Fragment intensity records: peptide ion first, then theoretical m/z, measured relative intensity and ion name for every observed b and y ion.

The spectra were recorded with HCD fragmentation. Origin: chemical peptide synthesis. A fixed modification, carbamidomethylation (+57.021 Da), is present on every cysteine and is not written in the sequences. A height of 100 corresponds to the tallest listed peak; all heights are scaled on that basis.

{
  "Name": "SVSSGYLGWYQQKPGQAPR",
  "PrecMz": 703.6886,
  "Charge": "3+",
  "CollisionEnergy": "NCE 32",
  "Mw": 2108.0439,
  "mz": [175.12, 187.11, 272.17, 343.21, 528.29, 586.81, 625.34, 679.85, 708.36, 753.44, 764.90, 846.44, 874.95, 881.50, 919.45, 961.98, 1009.55, 1172.62, 1415.72],
  "intensity": [15, 40, 7, 9, 8, 10, 100, 10, 45, 20, 22, 16, 21, 12, 12, 41, 19, 15, 11],
  "label": ["y(1)", "b(2)", "y(2)", "y(3)", "y(5)", "y(10)^2", "y(6)", "y(11)^2", "y(12)^2", "y(7)", "y(13)^2", "y(14)^2", "y(15)^2", "y(8)", "b(17)^2", "y(17)^2", "y(9)", "y(10)", "y(12)"]
}

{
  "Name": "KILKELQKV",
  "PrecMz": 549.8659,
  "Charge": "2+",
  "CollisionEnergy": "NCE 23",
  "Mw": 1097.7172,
  "mz": [242.19, 246.18, 355.27, 374.24, 427.28, 429.28, 483.37, 485.82, 487.32, 491.33, 612.41, 616.37, 725.49, 744.46, 853.55, 857.55, 970.63],
  "intensity": [9, 18, 5, 3, 2, 4, 4, 12, 4, 100, 4, 7, 5, 7, 26, 34, 18],
  "label": ["b(2)", "y(2)", "b(3)", "y(3)", "b(7)^2", "y(7)^2", "b(4)", "y(8)^2", "y(4)", "b(8)^2", "b(5)", "y(5)", "b(6)", "y(6)", "b(7)", "y(7)", "y(8)"]
}

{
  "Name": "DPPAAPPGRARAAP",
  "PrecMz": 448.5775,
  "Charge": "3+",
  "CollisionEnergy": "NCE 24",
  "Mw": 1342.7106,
  "mz": [116.07, 213.09, 310.14, 381.18, 446.76, 452.21, 482.28, 517.80, 566.32, 614.85],
  "intensity": [1, 8, 1, 1, 5, 1, 6, 13, 100, 1],
  "label": ["y(1)", "b(2)", "b(3)", "b(4)", "y(9)^2", "b(5)", "y(10)^2", "y(11)^2", "y(12)^2", "y(13)^2"]
}

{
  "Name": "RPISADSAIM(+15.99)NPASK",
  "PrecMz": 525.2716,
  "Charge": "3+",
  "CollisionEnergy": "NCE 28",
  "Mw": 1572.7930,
  "mz": [147.11, 234.14, 254.16, 305.18, 320.67, 332.16, 364.19, 367.25, 388.70, 399.71, 402.23, 424.22, 454.28, 456.25, 467.74, 516.28, 529.77, 586.79, 635.32, 640.34, 663.31, 709.35, 714.35, 727.37, 776.40, 798.41, 847.43, 911.49, 934.47, 1049.49, 1058.53, 1172.57],
  "intensity": [9, 11, 6, 1, 4, 9, 10, 6, 30, 12, 26, 4, 5, 6, 4, 37, 7, 4, 2, 26, 100, 27, 1, 35, 50, 99, 6, 17, 4, 2, 2, 2],
  "label": ["y(1)", "y(2)", "b(2)", "y(3)", "b(6)^2", "y(6)^2", "b(7)^2", "b(3)", "y(7)^2", "b(8)^2", "y(4)", "y(8)^2", "b(4)", "b(9)^2", "y(9)^2", "y(5)", "b(10)^2", "b(11)^2", "b(12)^2", "b(6)", "y(6)", "y(14)^2", "b(14)^2", "b(7)", "y(7)", "b(8)", "y(8)", "b(9)", "y(9)", "y(10)", "b(10)", "b(11)"]
}

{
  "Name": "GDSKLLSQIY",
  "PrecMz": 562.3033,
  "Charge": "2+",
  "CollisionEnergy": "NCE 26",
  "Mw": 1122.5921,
  "mz": [173.06, 182.08, 260.09, 295.17, 307.68, 351.20, 388.18, 415.22, 423.22, 471.77, 501.27, 510.26, 614.35, 623.34, 701.38, 829.44, 864.52, 942.53, 951.55],
  "intensity": [3, 56, 1, 27, 1, 1, 2, 12, 2, 4, 8, 6, 30, 1, 7, 100, 1, 44, 3],
  "label": ["b(2)", "y(1)", "b(3)", "y(2)", "b(6)^2", "b(7)^2", "b(4)", "b(8)^2", "y(3)", "b(9)^2", "b(5)", "y(4)", "b(6)", "y(5)", "b(7)", "b(8)", "y(7)", "b(9)", "y(8)"]
}

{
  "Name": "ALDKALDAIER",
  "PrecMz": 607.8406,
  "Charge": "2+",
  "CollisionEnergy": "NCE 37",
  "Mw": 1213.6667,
  "mz": [175.12, 185.13, 300.16, 304.16, 417.25, 428.25, 458.27, 488.28, 499.29, 515.78, 572.32, 603.31, 612.37, 716.39, 727.40, 787.43, 798.44, 915.53, 1030.55, 1143.64],
  "intensity": [26, 17, 13, 5, 3, 9, 13, 49, 13, 7, 3, 33, 4, 60, 3, 100, 3, 22, 37, 1],
  "label": ["y(1)", "b(2)", "b(3)", "y(2)", "y(3)", "b(4)", "y(8)^2", "y(4)", "b(5)", "y(9)^2", "y(10)^2", "y(5)", "b(6)", "y(6)", "b(7)", "y(7)", "b(8)", "y(8)", "y(9)", "y(10)"]
}

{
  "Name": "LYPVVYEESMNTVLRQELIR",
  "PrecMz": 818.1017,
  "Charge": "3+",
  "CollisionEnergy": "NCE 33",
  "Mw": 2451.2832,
  "mz": [175.12, 277.15, 288.20, 374.21, 401.29, 621.37, 658.39, 686.89, 730.41, 794.93, 859.45, 940.98, 990.51, 1040.05, 1088.58],
  "intensity": [12, 8, 1, 3, 4, 1, 1, 2, 16, 22, 34, 90, 100, 24, 65],
  "label": ["y(1)", "b(2)", "y(2)", "b(3)", "y(3)", "y(10)^2", "y(5)", "y(11)^2", "y(12)^2", "y(13)^2", "y(14)^2", "y(15)^2", "y(16)^2", "y(17)^2", "y(18)^2"]
}

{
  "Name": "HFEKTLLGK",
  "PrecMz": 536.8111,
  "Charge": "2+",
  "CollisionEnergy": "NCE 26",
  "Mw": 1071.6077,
  "mz": [147.11, 204.13, 285.13, 317.22, 414.18, 468.28, 542.27, 756.40, 788.49, 869.49, 926.51, 935.56],
  "intensity": [49, 66, 88, 10, 8, 42, 10, 10, 100, 55, 14, 95],
  "label": ["y(1)", "y(2)", "b(2)", "y(3)", "b(3)", "y(8)^2", "b(4)", "b(6)", "y(7)", "b(7)", "b(8)", "y(8)"]
}

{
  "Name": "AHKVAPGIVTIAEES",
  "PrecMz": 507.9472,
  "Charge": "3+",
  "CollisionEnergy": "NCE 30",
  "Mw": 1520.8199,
  "mz": [106.05, 209.10, 235.09, 337.20, 364.14, 387.73, 435.17, 436.27, 437.27, 487.79, 507.30, 544.33, 579.85, 604.36, 644.37, 708.90, 774.46, 873.53, 974.58, 1087.66],
  "intensity": [68, 22, 19, 5, 2, 27, 2, 9, 36, 100, 35, 35, 45, 3, 28, 5, 19, 11, 15, 3],
  "label": ["y(1)", "b(2)", "y(2)", "b(3)", "y(3)", "b(8)^2", "y(4)", "b(4)", "b(9)^2", "b(10)^2", "b(5)", "b(11)^2", "b(12)^2", "b(6)", "b(13)^2", "b(14)^2", "b(8)", "b(9)", "b(10)", "b(11)"]
}